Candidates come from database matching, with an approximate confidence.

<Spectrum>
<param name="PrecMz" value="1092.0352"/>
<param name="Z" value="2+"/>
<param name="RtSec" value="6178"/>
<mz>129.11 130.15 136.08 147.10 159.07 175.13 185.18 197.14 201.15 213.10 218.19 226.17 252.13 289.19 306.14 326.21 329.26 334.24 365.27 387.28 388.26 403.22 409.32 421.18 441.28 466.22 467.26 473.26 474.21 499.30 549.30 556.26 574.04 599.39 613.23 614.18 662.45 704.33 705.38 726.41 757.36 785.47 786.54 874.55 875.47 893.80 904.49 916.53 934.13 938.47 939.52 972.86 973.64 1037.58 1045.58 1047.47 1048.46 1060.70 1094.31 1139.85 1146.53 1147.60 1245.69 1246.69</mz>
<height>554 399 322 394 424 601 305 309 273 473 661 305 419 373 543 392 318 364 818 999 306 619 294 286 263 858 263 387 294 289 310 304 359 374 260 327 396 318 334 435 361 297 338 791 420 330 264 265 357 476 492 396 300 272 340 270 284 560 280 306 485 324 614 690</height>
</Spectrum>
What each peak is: {"147.10": "y1", "218.19": "y2", "365.27": "y3", "466.22": "y4", "613.23": "y5", "726.41": "y6", "938.47": "y8", "1037.58": "y9", "334.24": "b2", "421.18": "b3", "785.47": "b6", "1047.47": "b8", "1146.53": "b9", "1245.69": "b10", "129.11": "y1-H2O", "201.15": "y2-NH3", "916.53": "y16-H2O^2+", "403.22": "b3-H2O", "306.14": "a2", "904.49": "a7", "467.26": "y4 isotope", "1147.60": "b9 isotope"}
Match: WFSINHFDVVPDLM(ox)TFAK (prob. 0.99)
Elemental formula: C104H147N23O27S
Calculated mass: 2182.0557 Da
Explained intensity: 37%
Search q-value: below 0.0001
Precursor neutral mass: 2182.056 Da
Order not shown by the fragments: W1-F2, I4-H6, F7-D8, P11-D12

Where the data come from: The sample derives from Mycolicibacterium smegmatis. Recorded for this sample: material: whole cells; medium: Middlebrook 7H9; time: mid-exponential phase (OD600 0.8); genotype: wild type. Proteolytic enzyme: trypsin. Spectrometer: Orbitrap Fusion. The fragment scans are low resolution (about ±0.5 m/z).